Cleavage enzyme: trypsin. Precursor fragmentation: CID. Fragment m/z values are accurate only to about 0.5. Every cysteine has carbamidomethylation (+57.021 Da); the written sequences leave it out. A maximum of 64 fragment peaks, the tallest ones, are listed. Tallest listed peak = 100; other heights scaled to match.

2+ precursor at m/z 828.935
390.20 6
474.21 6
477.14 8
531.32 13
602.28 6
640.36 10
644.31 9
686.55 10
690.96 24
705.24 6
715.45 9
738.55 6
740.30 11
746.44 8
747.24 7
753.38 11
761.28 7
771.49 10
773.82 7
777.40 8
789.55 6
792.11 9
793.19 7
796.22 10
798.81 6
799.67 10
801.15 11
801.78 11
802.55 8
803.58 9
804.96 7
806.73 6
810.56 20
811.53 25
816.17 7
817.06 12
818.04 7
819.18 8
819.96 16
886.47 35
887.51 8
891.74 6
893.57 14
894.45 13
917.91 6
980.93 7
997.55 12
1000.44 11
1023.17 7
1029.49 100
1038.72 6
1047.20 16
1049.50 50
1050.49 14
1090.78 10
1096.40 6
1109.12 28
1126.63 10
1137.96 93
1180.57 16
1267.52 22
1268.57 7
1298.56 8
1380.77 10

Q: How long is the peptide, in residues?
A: Its length is 15 residues.

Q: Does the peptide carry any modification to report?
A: Nope.

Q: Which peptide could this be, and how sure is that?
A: YLLSMYGNALGDLVK
P(correct): 0.99

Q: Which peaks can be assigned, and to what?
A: 1049.50 -> y10+ | 886.47 -> y9+ | 690.96 -> y13++ | 1267.52 -> y12+ | 1180.57 -> y11+ | 819.96 -> precursor-H2O++ | 1050.49 -> y10+ 13C | 531.32 -> y5+ | 753.38 -> b6-H2O+ | 1380.77 -> y13+ | 1126.63 -> b10+ | 771.49 -> b6+ | 644.31 -> y6+ | 715.45 -> y7+ | 477.14 -> b4+ | 887.51 -> y9+ 13C | 1298.56 -> b12+ | 1268.57 -> y12+ 13C | 390.20 -> b3+ | 474.21 -> y4+

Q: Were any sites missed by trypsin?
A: The peptide contains none.

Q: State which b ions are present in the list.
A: b3, b4, b6, b10 and b12.

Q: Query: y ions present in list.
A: y4, y5, y6, y7, y9, y10, y11, y12 and y13.

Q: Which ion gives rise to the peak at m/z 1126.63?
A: m/z 1126.63: b10+, the first 10 residues (YLLSMYGNAL), charge 1+.